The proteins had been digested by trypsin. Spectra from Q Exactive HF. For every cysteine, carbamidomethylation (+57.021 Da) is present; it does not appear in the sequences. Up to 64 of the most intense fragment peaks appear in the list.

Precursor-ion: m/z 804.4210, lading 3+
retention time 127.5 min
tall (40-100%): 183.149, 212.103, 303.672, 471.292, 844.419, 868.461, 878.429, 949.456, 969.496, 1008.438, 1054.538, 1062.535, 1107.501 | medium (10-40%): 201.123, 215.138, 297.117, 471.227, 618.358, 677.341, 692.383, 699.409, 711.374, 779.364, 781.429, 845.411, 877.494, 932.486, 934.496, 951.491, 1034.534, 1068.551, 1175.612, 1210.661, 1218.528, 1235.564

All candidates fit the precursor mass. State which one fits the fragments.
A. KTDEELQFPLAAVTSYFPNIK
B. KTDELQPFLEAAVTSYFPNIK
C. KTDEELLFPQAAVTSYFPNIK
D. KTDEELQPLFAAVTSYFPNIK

D = KTDEELQPLFAAVTSYFPNIK. Counting the matched b and y ions gives 8 for A, 7 for B, 7 for C and 10 for D.

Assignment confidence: very high
Annotated peaks:
471.227 b8^2
471.292 y4
618.358 y5
781.429 y6
844.419 b7
868.461 y7
951.491 y8-H2O
969.496 y8
1054.538 b9
1068.551 y9
1210.661 y11